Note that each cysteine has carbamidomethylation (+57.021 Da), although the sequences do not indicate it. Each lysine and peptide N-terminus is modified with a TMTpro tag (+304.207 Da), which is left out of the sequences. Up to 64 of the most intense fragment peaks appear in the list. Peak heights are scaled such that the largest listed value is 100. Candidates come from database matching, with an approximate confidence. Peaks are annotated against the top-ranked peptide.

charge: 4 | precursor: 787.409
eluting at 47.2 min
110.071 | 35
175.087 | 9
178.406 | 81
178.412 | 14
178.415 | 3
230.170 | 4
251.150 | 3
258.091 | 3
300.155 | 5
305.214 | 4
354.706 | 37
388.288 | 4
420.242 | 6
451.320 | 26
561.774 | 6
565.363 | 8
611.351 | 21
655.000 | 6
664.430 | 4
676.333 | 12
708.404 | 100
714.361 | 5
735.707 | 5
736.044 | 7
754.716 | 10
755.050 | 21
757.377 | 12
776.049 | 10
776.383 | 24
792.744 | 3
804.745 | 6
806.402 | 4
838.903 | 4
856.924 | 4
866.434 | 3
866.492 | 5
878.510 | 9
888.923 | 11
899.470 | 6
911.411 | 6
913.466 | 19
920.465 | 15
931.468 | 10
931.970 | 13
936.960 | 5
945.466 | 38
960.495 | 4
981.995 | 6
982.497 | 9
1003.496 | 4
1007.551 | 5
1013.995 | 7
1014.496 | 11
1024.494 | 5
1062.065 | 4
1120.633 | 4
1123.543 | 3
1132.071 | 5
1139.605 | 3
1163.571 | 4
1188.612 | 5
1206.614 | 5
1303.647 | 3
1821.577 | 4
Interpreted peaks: y1 (451.32); y2 (611.35); y3 (708.40); y3(2+) (354.71); y5 (878.51); y6 (1007.55); y7 (1120.63); y16(2+) (1062.07); b1 (420.24); b5 (911.41); b6 (1024.49); b13(2+) (888.92); b14(2+) (945.47); b15(2+) (1014.00); b15(3+) (676.33); b18(2+) (1163.57); b18(3+) (776.05); b6-CH4SO (960.50); b14-NH3(2+) (936.96); int(IH) (251.15); int(PC) (258.09); int(LEG) (300.16); imm H (110.07); whole tag (305.21); b18(3+) isotope (776.38); b15(2+) isotope (1014.50)
Top hit: DM[Oxidation]NETLPGERPDTIHLEGLPCK (prob. 0.99)
PTMs: oxidation on M2; Chemical formula: C122[13C]14H222N32[15N]4O44S2; Calculated monoisotopic mass: 3145.6033 Da; Intensity explained: 54%; Bonds covered: 12 of 21; Protein: A-kinase anchor protein 17A (AKAP17A, Q02040); Residues: 136-157; Organism: Homo sapiens

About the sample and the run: Taxonomy: Homo sapiens. Digestion enzyme: trypsin. Instrument: Orbitrap Fusion Lumos (fragmentation by HCD).